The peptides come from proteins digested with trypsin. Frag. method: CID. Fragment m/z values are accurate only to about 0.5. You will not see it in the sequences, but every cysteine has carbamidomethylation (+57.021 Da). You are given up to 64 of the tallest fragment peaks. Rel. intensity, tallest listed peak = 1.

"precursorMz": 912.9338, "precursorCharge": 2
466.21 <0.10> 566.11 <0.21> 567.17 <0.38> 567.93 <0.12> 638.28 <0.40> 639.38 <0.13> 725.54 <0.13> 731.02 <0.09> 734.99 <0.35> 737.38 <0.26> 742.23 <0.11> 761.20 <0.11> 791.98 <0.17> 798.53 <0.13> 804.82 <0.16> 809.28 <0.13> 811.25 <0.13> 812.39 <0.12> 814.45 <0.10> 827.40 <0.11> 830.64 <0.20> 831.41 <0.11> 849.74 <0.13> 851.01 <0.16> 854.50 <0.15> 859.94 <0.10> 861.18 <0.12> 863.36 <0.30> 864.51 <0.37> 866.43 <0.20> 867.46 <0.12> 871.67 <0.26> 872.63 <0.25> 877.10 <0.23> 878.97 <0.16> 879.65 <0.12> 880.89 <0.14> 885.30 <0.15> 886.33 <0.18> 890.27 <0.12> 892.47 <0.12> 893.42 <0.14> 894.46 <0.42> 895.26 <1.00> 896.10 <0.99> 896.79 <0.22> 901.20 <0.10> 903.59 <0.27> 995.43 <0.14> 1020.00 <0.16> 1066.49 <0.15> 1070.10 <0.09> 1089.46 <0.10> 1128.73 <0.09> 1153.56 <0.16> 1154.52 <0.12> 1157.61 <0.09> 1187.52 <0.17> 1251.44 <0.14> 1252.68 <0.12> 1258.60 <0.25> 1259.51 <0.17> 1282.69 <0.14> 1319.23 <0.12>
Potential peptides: {"IAETQESAEEVATYQR": "99%"}
Explained intensity: 24%; Bonds covered: 9 of 15; Stretches of unproven order: I1-Q5, Y14-R16
What each peak is: [(466.21, "y3"), (567.17, "y4"), (638.28, "y5"), (639.38, "y5 isotope"), (737.38, "y6"), (742.23, "b7-NH3"), (866.43, "y7"), (867.46, "y7 isotope"), (995.43, "y8"), (1066.49, "y9"), (1153.56, "y10"), (1154.52, "y10 isotope"), (1187.52, "b11"), (1258.60, "b12"), (1259.51, "b12 isotope"), (1282.69, "y11")]